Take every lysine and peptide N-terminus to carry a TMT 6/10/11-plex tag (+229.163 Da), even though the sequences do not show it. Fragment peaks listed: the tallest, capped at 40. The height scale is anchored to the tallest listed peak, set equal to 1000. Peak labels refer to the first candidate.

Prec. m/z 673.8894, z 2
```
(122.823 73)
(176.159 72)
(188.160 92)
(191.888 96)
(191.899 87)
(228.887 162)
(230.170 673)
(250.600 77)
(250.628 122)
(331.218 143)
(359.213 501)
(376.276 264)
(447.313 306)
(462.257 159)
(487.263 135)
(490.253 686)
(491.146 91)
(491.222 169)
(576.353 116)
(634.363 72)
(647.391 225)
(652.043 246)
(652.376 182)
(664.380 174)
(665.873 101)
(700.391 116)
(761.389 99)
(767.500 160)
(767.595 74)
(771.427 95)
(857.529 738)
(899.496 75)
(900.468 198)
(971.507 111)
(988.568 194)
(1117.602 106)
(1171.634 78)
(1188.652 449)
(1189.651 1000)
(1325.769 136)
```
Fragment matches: 376.276 y1 | 447.313 y2 | 576.353 y3 | 647.391 y4 | 857.529 y6 | 988.568 y7 | 359.213 b1 | 490.253 b2 | 700.391 b4 | 771.427 b5 | 900.468 b6 | 971.507 b7 | 331.218 a1 | 462.257 a2 | 230.170 cleaved tag
Match: EMPIAEAK, probability 0.99
Elemental formula: C54[13C]8H105N11[15N]2O17S; Mass error: -2.9 ppm; Share of listed intensity explained: 52%; Bonds covered: 6 of 7; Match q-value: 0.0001; From protein: Alanine--tRNA ligase (alaS, A0AAP7FXY3); Residues: 634-641; Species: Lacticaseibacillus rhamnosus; Observed mass: 1345.764 Da

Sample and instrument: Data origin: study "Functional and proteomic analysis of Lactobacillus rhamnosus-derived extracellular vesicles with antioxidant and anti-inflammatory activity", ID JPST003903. The sample analysed here came from Lacticaseibacillus rhamnosus. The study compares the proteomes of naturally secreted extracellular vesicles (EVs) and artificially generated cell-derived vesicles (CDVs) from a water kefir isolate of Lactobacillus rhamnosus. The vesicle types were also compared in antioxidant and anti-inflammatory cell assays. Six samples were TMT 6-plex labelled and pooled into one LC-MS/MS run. Protein digestion was performed with trypsin. The method of fragmentation was HCD.